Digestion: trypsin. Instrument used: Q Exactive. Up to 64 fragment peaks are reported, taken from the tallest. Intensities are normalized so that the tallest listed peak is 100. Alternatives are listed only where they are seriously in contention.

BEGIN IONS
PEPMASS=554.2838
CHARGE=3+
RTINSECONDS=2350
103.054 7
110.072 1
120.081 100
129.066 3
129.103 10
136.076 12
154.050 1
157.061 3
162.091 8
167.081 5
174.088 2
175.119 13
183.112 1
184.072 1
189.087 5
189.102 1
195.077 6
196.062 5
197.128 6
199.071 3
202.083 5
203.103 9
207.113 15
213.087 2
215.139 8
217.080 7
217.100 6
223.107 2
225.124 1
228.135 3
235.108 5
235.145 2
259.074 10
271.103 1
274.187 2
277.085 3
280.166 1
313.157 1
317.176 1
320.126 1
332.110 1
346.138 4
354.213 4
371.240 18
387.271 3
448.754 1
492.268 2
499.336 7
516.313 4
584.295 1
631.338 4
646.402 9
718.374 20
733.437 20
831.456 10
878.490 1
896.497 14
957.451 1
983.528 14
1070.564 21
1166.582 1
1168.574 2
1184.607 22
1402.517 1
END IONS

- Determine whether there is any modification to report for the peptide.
  The answer is no.

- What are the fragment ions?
  175.119 -> y1 +R | 274.187 -> y2 +V | 371.240 -> y3 +P | 499.336 -> y4 +K | 646.402 -> y5 +F | 733.437 -> y6 +S | 896.497 -> y7 +Y | 448.754 -> y7²⁺ | 983.528 -> y8 +S | 492.268 -> y8²⁺ | 1070.564 -> y9 +S | 1184.607 -> y10 +N | 235.108 -> b2 +FS | 354.213 -> y3-NH3 | 878.490 -> y7-H2O | 584.295 -> y10-NH3²⁺ | 217.100 -> b2-H2O | 346.138 -> b3-H2O | 207.113 -> a2 | 174.088 -> internal-NS-CO | 184.072 -> internal-NS-H2O | 189.087 -> internal-SE-CO | 197.128 -> internal-PV | 199.071 -> internal-SE-H2O | 202.083 -> internal-NS | 217.080 -> internal-SE | 228.135 -> internal-IN | 120.081 -> immonium F | 136.076 -> immonium Y

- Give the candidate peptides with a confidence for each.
  FSEINSSYSFKPVR
How sure: 99%
Probably co-isolated: EM(+15.99)ISDELVR [z=2] - 277.085 -> b2 | 387.271 -> y3 | 516.313 -> y4 | 631.338 -> y5 | 718.374 -> y6 | 831.456 -> y7